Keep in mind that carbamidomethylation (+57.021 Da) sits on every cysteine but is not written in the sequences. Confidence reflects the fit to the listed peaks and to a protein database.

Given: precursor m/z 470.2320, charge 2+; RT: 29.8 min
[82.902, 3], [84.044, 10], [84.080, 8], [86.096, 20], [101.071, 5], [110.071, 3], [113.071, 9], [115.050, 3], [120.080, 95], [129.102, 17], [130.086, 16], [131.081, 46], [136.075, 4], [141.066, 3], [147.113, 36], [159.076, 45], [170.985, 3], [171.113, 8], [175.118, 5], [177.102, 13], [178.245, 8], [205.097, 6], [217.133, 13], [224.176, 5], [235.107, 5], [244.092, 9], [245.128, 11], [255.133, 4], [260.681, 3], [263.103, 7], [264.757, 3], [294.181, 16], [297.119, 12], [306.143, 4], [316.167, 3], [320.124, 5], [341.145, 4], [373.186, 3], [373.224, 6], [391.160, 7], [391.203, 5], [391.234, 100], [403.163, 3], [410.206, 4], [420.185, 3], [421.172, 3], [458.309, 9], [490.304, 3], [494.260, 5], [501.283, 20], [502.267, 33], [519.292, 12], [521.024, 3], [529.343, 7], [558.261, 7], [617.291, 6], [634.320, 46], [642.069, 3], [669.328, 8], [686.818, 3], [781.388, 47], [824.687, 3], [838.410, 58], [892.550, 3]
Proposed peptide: TGFDQPFK
Conf.: very high
PTMs: none | Chemical formula: C44H62N10O13 | Calculated mass: 938.4498 Da | Error: -0.4 ppm | Explained intensity: 82% | Bonds covered: 7 of 7 | Measured neutral mass: 938.449 Da
Peaks accounted for: imm. Q-NH3 (84.044), imm. K-NH3 (84.080), imm. Q (101.071), imm. F (120.080), y1-H2O (129.102), y1-NH3 (130.086), a2 (131.081), b2-H2O (141.066), y1 (147.113), b2 (159.076), internal GF-CO (177.102), internal GF (205.097), internal PF-CO (217.133), internal FD-CO (235.107), internal DQ (244.092), internal PF (245.128), internal FD (263.103), y2 (294.181), b3 (306.143), internal GFD (320.124), internal DQP (341.145), internal QPF (373.186), y3-H2O (373.224), internal FDQ (391.160), y3 (391.234), b4-H2O (403.163), b4 (421.172), y4-H2O (501.283), y4-NH3 (502.267), y4 (519.292), y5-NH3 (617.291), y5 (634.320), y6 (781.388), y7 (838.410)

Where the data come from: The sample derives from Prevotella intermedia ATCC 25611 = DSM 20706. Sample conditions: strain: ATCC 25611. Digest: trypsin. The peptides were measured on Orbitrap Fusion Lumos.